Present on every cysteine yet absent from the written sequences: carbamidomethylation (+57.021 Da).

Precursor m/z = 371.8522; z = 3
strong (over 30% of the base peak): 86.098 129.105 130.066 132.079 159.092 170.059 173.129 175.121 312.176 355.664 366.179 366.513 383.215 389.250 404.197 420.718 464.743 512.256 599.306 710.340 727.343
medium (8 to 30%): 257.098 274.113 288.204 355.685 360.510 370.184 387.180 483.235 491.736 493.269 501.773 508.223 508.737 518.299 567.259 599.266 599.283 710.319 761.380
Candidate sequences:
1. WSLQSEAHR, probability 99%
Modified residues: none
Theoretical neutral mass: 1112.5363 Da
Mass error: -1.4 ppm
Protein match: Fascin (FSCN1, Q16658)
Position in protein: 101-109
Organism: Homo sapiens
Annotation: 175.121 y(1) | 312.176 y(2) | 383.215 y(3) | 512.256 y(4) | 599.283 y(5) | 727.343 y(6) | 420.718 y(7)²⁺ | 274.113 b(2) | 710.319 y(6)-NH3 | 355.664 y(6)-NH3²⁺ | 366.179 precursor-NH3³⁺ | 86.098 imm. L/I | 159.092 imm. W

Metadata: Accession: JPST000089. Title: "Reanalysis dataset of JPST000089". The sample material stems from Homo sapiens. Cleavage enzyme: trypsin. The measurements were made on TripleTOF 5600.